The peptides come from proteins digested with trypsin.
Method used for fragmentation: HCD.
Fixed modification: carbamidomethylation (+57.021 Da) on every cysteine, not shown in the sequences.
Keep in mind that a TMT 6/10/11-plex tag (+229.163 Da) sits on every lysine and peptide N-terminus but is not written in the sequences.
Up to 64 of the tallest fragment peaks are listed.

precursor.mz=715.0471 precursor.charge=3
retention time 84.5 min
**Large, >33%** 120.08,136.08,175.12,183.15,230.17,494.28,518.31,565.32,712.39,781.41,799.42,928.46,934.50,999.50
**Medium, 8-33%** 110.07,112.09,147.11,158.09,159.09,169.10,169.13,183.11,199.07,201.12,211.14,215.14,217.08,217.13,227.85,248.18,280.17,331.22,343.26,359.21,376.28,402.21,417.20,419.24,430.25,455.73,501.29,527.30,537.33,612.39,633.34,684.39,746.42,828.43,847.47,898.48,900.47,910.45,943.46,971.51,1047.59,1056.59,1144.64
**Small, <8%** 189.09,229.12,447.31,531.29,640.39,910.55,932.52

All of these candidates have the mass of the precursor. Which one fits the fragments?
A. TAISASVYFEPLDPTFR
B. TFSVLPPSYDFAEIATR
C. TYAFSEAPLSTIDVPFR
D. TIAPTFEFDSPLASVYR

Select C (TYAFSEAPLSTIDVPFR). The b and y ion matches total 2 for A, 3 for B, 16 for C and 3 for D.

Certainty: 0.99
Matched peaks:
imm R-NH3: 112.09
imm F: 120.08
imm Y: 136.08
y1-NH3: 158.09
AP internal: 169.10
y1: 175.12
LS-H2O internal: 183.11
PL-CO internal: 183.15
ST internal: 189.09
SE-H2O internal: 199.07
LS internal: 201.12
PL internal: 211.14
TI internal: 215.14
SE internal: 217.08
ID internal: 229.12
cleaved tag: 230.17
b1: 331.22
y3-NH3: 402.21
STID internal: 417.20
y3: 419.24
b2: 494.28
y4-NH3: 501.29
y4: 518.31
a3: 537.33
b3: 565.32
y5: 633.34
a4: 684.39
b4: 712.39
y6: 746.42
b5-H2O: 781.41
b5: 799.42
y7: 847.47
a6: 900.47
b6-H2O: 910.45
b6: 928.46
y8: 934.50
a7: 971.51
b7: 999.50
y9: 1047.59
y10: 1144.64